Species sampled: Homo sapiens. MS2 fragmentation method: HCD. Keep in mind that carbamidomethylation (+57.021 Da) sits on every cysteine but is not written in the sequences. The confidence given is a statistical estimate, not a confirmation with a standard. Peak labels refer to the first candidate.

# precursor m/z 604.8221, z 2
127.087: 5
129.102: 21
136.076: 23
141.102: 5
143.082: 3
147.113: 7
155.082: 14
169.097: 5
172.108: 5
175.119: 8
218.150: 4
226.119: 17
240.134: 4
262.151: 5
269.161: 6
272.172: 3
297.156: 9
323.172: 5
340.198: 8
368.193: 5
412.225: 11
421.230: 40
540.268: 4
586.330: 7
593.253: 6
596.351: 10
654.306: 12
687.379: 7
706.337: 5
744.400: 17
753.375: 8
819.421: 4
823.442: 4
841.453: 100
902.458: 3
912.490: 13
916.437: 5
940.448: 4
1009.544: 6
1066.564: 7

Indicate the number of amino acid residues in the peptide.
Residues: 14.

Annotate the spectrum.
int. GP-CO	127.087
int. PA-CO	141.102
b2	143.082
int. GP	155.082
int. PA	169.097
a3	172.108
y1	175.119
int. AGP	226.119
a4	269.161
b4	297.156
int. GPAP	323.172
a5	340.198
b5	368.193
y9-H2O++	412.225
y9++	421.230
y6	586.330
y7	687.379
y8	744.400
y9-H2O	823.442
y9	841.453
y10	912.490
y11	1009.544
y12	1066.564

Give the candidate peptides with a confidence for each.
1) AAGPAPGTGSGPLR	0.99